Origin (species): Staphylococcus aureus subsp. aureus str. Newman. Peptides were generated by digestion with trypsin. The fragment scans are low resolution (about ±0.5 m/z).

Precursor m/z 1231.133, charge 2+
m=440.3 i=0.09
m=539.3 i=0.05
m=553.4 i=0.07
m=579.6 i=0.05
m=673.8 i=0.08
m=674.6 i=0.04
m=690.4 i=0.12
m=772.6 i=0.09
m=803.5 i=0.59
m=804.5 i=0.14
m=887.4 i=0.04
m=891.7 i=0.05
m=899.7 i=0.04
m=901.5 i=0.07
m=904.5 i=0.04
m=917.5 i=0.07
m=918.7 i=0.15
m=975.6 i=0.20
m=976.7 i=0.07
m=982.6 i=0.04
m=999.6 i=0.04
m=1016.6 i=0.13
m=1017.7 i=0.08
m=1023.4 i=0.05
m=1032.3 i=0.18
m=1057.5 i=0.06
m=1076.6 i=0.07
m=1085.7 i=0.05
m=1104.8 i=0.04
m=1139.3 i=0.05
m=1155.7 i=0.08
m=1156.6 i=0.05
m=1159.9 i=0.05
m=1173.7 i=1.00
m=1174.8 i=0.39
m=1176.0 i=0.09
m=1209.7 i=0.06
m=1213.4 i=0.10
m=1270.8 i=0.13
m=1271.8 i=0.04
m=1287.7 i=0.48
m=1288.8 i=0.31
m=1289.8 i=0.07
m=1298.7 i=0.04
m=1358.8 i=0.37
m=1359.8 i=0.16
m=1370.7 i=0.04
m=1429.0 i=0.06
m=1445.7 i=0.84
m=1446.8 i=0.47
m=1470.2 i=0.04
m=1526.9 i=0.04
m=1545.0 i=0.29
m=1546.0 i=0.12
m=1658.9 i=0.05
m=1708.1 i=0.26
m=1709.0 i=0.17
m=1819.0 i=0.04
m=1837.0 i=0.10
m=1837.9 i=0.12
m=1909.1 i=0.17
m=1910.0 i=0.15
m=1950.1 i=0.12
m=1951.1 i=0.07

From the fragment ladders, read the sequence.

Precursor at m/z 1231.133 and 2+, hence neutral mass 2460.251 Da.

Here is the y series, read from the C-terminus and starting from water plus a proton (19.018):
y? 440.3: +421.3 = residues left unassigned
y? 553.4: +113.1 = L/I
y? 690.4: +137.0 = H
y? 803.5: +113.1 = L/I
y? 918.7: +115.2 = D
y? 975.6: +56.9 = G
y? 1076.6: +101.0 = T
y? 1173.7: +97.1 = P
y? 1287.7: +114.0 = N
y? 1358.8: +71.1 = A
y? 1445.7: +86.9 = S
y? 1545.0: +99.3 = V
y? 1708.1: +163.1 = Y
y? 1837.0: +128.9 = E
y? 1950.1: +113.1 = L/I
Subtract the last y ion from the whole peptide (MH+): 511.2 = residues left unassigned

b ladder (N-terminus first), start = proton (1.007):
b? 917.5: +916.5 = residues left unassigned
b? 1016.6: +99.1 = V
b? 1658.9: +642.3 = residues left unassigned
b? 1909.1: +250.2 = a mass that would fit H + L/I, or S + Y

From these steps alone: <gap 511.2>LEYVSANPTGDLHL<gap 421.3>. L is written for L/I.

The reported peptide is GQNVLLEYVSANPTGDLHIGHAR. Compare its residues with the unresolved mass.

- GQNVL: calculated 511.275, observed 511.2
- GHAR: calculated 421.219, observed 421.3
Calculated mass 2460.251 Da; observed 2460.251 Da.

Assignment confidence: firm
Matched peaks:
| m/z | ion |
|---|---|
| 440.3 | y4+ |
| 553.4 | y5+ |
| 690.4 | y6+ |
| 803.5 | y7+ |
| 804.5 | y7+ iso1 |
| 899.7 | b8-H2O+ |
| 901.5 | y8-NH3+ |
| 917.5 | b8+ |
| 918.7 | y8+ |
| 975.6 | y9+ |
| 976.7 | y9+ iso1 |
| 999.6 | b9-NH3+ |
| 1016.6 | b9+ |
| 1017.7 | b9+ iso1 |
| 1032.3 | y19++ |
| 1076.6 | y10+ |
| 1085.7 | b10-H2O+ |
| 1155.7 | y11-H2O+ |
| 1173.7 | y11+ |
| 1270.8 | b12-H2O+ or y12-NH3+ |
| 1287.7 | y12+ |
| 1358.8 | y13+ |
| 1359.8 | y13+ iso1 |
| 1445.7 | y14+ |
| 1446.8 | y14+ iso1 |
| 1545.0 | y15+ |
| 1546.0 | y15+ iso1 |
| 1658.9 | b16+ |
| 1708.1 | y16+ |
| 1709.0 | y16+ iso1 |
| 1819.0 | y17-H2O+ |
| 1837.0 | y17+ |
| 1837.9 | y17+ iso1 |
| 1909.1 | b18+ |
| 1910.0 | b18+ iso1 |
| 1950.1 | y18+ |
| 1951.1 | y18+ iso1 |